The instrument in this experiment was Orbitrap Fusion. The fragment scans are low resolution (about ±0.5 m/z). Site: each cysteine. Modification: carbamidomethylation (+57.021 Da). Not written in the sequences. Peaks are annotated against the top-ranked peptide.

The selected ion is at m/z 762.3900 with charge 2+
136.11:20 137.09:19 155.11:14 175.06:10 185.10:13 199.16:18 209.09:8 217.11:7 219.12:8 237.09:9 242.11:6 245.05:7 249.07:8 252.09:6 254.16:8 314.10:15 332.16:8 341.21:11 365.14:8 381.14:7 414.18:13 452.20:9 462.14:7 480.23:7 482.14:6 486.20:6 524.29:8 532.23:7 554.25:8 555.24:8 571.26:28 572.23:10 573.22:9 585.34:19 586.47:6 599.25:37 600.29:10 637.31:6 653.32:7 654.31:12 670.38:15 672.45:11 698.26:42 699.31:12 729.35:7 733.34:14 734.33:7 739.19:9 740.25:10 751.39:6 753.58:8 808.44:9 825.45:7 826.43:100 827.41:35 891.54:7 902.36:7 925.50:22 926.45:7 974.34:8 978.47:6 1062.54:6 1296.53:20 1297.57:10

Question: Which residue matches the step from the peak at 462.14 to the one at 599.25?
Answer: Spacing 137.11 -> histidine (H), residue mass 137.06.

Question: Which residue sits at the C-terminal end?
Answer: Lysine (K)

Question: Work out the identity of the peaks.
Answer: [(155.11, "y(1)"), (254.16, "y(2)"), (341.21, "y(3)"), (585.34, "y(5)"), (672.45, "y(6)"), (729.35, "y(7)"), (365.14, "y(7)^2"), (826.43, "y(8)"), (414.18, "y(8)^2"), (925.50, "y(9)"), (1062.54, "y(10)"), (653.32, "y(12)^2"), (219.12, "b(2)"), (462.14, "b(4)"), (599.25, "b(5)"), (698.26, "b(6)"), (237.09, "y(2)-NH3"), (654.31, "y(6)-H2O"), (808.44, "y(8)-H2O"), (571.26, "a(5)"), (670.38, "a(6)"), (753.58, "precursor-H2O^2"), (586.47, "y(5) iso1"), (600.29, "b(5) iso1"), (699.31, "b(6) iso1"), (827.41, "y(8) iso1"), (926.45, "y(9) iso1")]

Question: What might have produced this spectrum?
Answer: FADQHVPGSPFSVK(+8)
Confidence in the match: near certain
Next best: none found